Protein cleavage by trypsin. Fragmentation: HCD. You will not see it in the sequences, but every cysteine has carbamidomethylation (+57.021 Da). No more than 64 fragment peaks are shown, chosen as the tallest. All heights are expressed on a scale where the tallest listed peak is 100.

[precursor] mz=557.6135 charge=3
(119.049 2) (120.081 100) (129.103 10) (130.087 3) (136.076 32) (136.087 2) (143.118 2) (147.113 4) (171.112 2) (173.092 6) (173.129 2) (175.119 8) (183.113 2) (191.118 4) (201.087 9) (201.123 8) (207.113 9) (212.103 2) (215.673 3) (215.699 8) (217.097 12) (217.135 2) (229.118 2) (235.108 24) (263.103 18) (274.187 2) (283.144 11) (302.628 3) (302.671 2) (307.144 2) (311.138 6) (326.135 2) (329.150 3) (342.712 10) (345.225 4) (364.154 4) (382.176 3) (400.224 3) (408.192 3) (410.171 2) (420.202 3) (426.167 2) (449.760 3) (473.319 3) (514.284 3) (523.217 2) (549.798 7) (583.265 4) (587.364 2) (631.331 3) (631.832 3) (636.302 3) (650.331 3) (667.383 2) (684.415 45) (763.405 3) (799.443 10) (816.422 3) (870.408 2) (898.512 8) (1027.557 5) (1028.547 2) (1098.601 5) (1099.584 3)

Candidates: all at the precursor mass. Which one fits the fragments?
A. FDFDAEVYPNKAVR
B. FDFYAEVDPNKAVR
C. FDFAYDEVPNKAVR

B
b and y ions matched in the spectrum: 10 for A, 18 for B and 12 for C.

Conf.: very high
Interpreted peaks: 175.119: y1; 274.187: y2; 345.225: y3; 473.319: y4; 587.364: y5; 684.415: y6; 342.712: y6 2+; 799.443: y7; 400.224: y7 2+; 898.512: y8; 449.760: y8 2+; 1027.557: y9; 514.284: y9 2+; 1098.601: y10; 549.798: y10 2+; 631.331: y11 2+; 263.103: b2; 410.171: b3; 667.383: y6-NH3; 235.108: a2; 382.176: a3; 143.118: internal-AV-CO; 171.112: internal-AV; 173.092: internal-AE-CO; 201.087: internal-AE; 201.123: internal-EV-CO; 212.103: internal-PN; 229.118: internal-EV; 283.144: internal-FY-CO; 311.138: internal-FY; 426.167: internal-DFY; 120.081: F immonium; 136.076: Y immonium; 631.832: y11 2+ isotope